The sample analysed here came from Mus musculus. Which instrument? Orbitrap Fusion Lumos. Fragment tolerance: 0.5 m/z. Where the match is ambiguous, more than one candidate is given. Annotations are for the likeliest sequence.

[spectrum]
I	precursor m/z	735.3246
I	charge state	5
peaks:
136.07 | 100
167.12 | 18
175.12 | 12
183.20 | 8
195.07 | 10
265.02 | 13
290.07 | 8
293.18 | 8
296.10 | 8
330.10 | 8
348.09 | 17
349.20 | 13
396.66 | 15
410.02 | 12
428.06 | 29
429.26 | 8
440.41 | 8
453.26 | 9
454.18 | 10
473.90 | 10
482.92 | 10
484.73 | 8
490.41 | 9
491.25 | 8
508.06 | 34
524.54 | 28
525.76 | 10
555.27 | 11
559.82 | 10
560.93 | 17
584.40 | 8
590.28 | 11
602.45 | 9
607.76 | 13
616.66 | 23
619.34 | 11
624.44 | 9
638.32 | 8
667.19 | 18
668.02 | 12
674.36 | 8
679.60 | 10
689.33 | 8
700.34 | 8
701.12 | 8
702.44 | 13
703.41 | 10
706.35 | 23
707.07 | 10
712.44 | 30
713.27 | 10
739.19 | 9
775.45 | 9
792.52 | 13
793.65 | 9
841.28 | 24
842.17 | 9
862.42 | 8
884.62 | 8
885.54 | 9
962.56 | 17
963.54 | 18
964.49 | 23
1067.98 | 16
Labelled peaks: 175.12 = y1 +R, 624.44 = y5, 792.52 = y7 +PA, 440.41 = y8++ +S, 524.54 = y10++ +PA, 559.82 = y11++ +A, 616.66 = y12++ +L, 841.28 = y16++, 884.62 = y17++ +S, 590.28 = y17+++, 775.45 = y7-NH3, 862.42 = y8-NH3, 428.06 = b3-H2O or y3
Assignment: T[Phospho]PS[Phospho]PPEEPS[Phospho]PLPS[Phospho]PTASPNHTLAPASPAPVRPR - less likely, 30%; else TPS[Phospho]PPEEPS[Phospho]PLPS[Phospho]PTAS[Phospho]PNHTLAPASPAPVRPR - less likely, 10%; else TPS[Phospho]PPEEPS[Phospho]PLPS[Phospho]PT[Phospho]ASPNHTLAPASPAPVRPR - less likely, 5%; else T[Phospho]PS[Phospho]PPEEPSPLPS[Phospho]PTAS[Phospho]PNHTLAPASPAPVRPR - less likely, 5%
Precursor neutral mass: 3671.587 Da